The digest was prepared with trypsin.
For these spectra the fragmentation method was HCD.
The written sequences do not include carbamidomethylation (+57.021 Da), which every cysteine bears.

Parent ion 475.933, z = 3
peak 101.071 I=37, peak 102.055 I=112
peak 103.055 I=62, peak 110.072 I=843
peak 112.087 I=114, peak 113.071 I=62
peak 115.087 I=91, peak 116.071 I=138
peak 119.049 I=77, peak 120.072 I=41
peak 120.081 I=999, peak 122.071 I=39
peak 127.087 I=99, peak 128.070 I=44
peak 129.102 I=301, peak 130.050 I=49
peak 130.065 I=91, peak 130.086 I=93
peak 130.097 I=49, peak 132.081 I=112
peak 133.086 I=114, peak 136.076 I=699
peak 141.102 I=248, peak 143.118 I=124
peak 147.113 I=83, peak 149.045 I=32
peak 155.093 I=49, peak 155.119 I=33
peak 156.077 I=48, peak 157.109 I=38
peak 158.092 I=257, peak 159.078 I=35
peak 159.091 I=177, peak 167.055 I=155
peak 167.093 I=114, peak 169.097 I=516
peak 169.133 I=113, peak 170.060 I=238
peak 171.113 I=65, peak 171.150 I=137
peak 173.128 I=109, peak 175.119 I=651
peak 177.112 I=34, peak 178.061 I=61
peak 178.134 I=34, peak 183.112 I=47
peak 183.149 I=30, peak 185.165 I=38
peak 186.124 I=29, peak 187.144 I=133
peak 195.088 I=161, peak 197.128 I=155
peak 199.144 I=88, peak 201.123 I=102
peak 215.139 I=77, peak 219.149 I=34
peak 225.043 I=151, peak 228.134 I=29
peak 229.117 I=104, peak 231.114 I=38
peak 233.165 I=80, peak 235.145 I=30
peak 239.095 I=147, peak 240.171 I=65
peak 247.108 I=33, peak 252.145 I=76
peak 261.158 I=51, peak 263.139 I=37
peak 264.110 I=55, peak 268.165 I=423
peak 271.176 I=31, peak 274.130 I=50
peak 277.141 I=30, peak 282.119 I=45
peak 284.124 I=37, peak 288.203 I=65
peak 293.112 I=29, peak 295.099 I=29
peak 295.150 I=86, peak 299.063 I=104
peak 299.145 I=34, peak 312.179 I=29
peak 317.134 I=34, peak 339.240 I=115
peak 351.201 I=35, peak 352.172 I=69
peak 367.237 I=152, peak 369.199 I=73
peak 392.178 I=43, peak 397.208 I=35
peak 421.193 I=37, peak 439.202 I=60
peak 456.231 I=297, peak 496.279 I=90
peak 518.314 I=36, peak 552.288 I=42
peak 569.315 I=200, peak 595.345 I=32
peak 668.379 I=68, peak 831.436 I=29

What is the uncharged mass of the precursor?
With 1.00728 as the proton mass, (m/z − 1.00728) × 3 = 1424.777 Da.

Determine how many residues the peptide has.
It has 13 residues.

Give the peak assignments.
175.119 -> y1 | 312.179 -> y2 | 369.199 -> y3 | 456.231 -> y4 | 569.315 -> y5 | 668.379 -> y6 | 197.128 -> b2 | 268.165 -> b3 | 367.237 -> b4 | 595.345 -> b6 | 157.109 -> y1-H2O | 158.092 -> y1-NH3 | 295.150 -> y2-NH3 | 352.172 -> y3-NH3 | 439.202 -> y4-NH3 | 552.288 -> y5-NH3 | 169.133 -> a2 | 240.171 -> a3 | 339.240 -> a4 | 264.110 -> internal SGH-H2O | 282.119 -> internal SGH | 392.178 -> internal VEY | 496.279 -> internal PAVVE | 102.055 -> Imm-E | 110.072 -> Imm-H | 112.087 -> Imm-R-NH3 | 136.076 -> Imm-Y

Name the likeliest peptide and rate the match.
* VPAVVEYVLSGHR	99%